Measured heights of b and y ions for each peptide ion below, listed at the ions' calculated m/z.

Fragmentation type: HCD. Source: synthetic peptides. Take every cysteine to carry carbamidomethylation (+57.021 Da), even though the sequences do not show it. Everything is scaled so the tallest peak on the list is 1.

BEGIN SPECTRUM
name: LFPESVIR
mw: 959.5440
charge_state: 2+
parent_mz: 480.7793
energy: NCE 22
261.160: 0.13 b2
288.203: 0.01 y2
350.703: 1.00 y6 2+
387.271: 0.01 y3
424.237: 0.04 y7 2+
474.303: 0.03 y4
603.346: 0.02 y5
700.399: 0.48 y6
847.467: 0.01 y7
END SPECTRUM

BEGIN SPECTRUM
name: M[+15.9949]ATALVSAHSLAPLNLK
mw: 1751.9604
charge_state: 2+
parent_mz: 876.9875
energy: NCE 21
147.113: 0.06 y1
219.080: 0.10 b2
260.197: 0.10 y2
320.127: 0.07 b3
374.240: 0.11 y3
391.165: 0.11 b4
504.249: 0.27 b5
584.377: 1.00 y5
585.303: 0.09 b12 2+
603.317: 0.37 b6
625.367: 0.04 y12 2+
655.414: 0.32 y6
681.909: 0.04 y13 2+
690.349: 0.09 b7
717.427: 0.12 y14 2+
747.393: 0.14 b15 2+
761.386: 0.10 b8
767.951: 0.22 y15 2+
768.498: 0.12 y7
803.935: 0.38 b16 2+
855.530: 0.34 y8
898.445: 0.24 b9
985.477: 0.07 b10
992.589: 0.52 y9
1063.626: 0.22 y10
1098.561: 0.20 b11
1150.658: 0.78 y11
1169.598: 0.88 b12
1249.726: 0.41 y12
1362.810: 0.14 y13
1379.735: 0.12 b14
1433.848: 0.12 y14
1493.778: 0.09 b15
1606.862: 0.07 b16
END SPECTRUM

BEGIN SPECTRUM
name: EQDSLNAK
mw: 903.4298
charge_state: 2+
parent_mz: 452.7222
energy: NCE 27
147.113: 0.57 y1
218.150: 0.33 y2
332.193: 0.52 y3
445.277: 0.11 y4
532.309: 0.43 y5
647.336: 1.00 y6
END SPECTRUM

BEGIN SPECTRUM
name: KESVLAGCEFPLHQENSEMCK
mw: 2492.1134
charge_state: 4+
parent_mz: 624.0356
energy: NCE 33
147.113: 0.35 y1
258.145: 0.17 b2
307.143: 0.39 y2
438.184: 0.20 y3
444.245: 0.39 b4
550.241: 0.04 y13 3+
557.329: 0.50 b5
581.734: 0.53 y9 2+
628.366: 0.25 b6
638.276: 0.07 y10 2+
685.388: 0.29 b7
686.803: 1.00 y11 2+
760.337: 0.61 y12 2+
768.302: 0.06 y6
824.858: 0.19 y13 2+
845.419: 0.15 b8
897.344: 0.19 y7
904.874: 0.17 y14 2+
933.384: 0.17 y15 2+
974.461: 0.14 b9
1025.403: 0.27 y8
1162.462: 0.19 y9
1372.598: 0.05 y11
END SPECTRUM

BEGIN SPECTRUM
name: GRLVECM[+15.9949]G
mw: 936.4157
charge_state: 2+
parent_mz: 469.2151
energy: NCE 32
214.130: 0.11 b2
223.075: 0.30 y2
278.166: 0.05 b5 2+
327.214: 0.11 b3
358.181: 0.07 b6 2+
383.105: 0.10 y3
426.282: 0.43 b4
555.325: 1.00 b5
715.356: 0.45 b6
END SPECTRUM

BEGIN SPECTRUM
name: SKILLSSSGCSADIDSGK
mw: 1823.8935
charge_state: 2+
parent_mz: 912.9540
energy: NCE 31
147.113: 0.37 y1
216.134: 0.83 b2
291.166: 0.47 y3
329.218: 0.62 b3
406.193: 0.39 y4
442.302: 0.61 b4
519.277: 0.37 y5
555.386: 0.25 b5
634.304: 0.24 y6
705.341: 0.30 y7
1009.425: 0.45 y10
1096.458: 0.51 y11
1183.490: 0.58 y12
1191.604: 0.29 b12
1270.522: 1.00 y13
1383.606: 0.52 y14
1496.690: 0.42 y15
END SPECTRUM